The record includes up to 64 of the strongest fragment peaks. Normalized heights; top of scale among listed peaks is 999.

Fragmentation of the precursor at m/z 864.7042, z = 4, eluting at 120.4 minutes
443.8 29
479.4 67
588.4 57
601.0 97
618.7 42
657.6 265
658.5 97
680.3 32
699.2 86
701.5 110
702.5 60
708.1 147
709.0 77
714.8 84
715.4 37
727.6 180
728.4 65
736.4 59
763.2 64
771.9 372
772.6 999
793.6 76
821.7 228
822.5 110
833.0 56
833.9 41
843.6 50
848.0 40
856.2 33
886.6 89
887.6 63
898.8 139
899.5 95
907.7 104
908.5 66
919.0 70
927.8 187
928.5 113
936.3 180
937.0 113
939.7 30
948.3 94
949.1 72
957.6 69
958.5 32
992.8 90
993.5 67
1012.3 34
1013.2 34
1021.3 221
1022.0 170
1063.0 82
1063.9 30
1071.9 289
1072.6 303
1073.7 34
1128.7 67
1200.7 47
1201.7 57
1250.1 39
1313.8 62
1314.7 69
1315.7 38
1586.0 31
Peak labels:
1201.7: y8
680.3: y10++
772.6: y12++
936.3: y15++
1071.9: y18++
1250.1: y21++
588.4: b4
701.5: b5
886.6: b7
957.6: b8
1072.6: b9
1200.7: b10
1313.8: b11
657.6: b11++
708.1: b12++
907.7: b16++
927.8: y15-H2O++
1063.0: y18-H2O++
939.7: b8-H2O
848.0: b15-H2O++
898.8: b16-H2O++
948.3: b17-H2O++
702.5: b5 M+1
887.6: b7 M+1
958.5: b8 M+1
1073.7: b9 M+1
Match: [+229.1629]-ISSALGQADQITGLQTVPSGTYSHGEN[+0.9840]HK[+229.1629]
Confidence: medium
Could also be: [+229.1629]-ISSALGQADQ[+0.9840]ITGLQTVPSGTYSHGENHK[+229.1629] (very low)
Organism: Homo sapiens

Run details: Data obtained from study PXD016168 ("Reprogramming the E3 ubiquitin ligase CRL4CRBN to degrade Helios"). Organism(s): Homo sapiens. Sample conditions: run type: fraction series; strain: Jurkat; material: cells; health: T-cell acute lymphoblastic leukemia cell line; time: 4 hours; tmt channels: vehicle (DMSO) x3, ALV1 1 µM, ALV2 1 µM; fraction: 7. Cleaved with trypsin. For these measurements the instrument was Orbitrap Fusion Lumos and fragmentation was done by CID. Expect fragment mass errors of up to 0.5 m/z.